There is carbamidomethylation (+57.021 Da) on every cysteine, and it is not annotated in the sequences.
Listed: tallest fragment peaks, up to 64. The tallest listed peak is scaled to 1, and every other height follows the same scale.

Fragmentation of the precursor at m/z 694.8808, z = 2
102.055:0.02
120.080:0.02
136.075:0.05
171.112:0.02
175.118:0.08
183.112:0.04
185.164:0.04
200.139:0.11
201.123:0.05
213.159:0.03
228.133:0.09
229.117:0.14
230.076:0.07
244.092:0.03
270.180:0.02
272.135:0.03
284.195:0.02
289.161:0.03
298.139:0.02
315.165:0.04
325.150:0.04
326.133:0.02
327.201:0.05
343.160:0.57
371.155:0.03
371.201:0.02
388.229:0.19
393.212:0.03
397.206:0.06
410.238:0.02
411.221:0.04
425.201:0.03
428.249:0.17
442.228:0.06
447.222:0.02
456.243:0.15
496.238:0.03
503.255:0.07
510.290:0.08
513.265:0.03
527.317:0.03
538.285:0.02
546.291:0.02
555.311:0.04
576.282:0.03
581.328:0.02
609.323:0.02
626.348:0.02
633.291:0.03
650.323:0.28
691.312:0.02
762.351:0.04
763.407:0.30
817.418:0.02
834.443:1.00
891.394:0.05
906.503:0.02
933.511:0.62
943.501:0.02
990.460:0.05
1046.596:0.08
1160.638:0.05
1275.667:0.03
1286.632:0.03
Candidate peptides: no peptide assigned
Precursor neutral mass: 1387.747 Da

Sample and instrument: The sample was taken from Actinia fragacea. Proteome survey of the sea anemone Actinia fragacea, comparing the venomous nematocyst extract with four tissues (acrorhagi, tentacles, mesenteric filaments, column) and mucus secretion. Nematocysts were isolated from pooled tentacles of specimen batches, and tissues and mucus were dissected from three specimens, to catalogue toxins, antimicrobial peptides and other bioactive proteins. Recorded for this sample: material: nematocysts; extract: SDT buffer protein extract, trypsin digest. Digestion protease: trypsin. Mass spectrometer used: Q Exactive HF.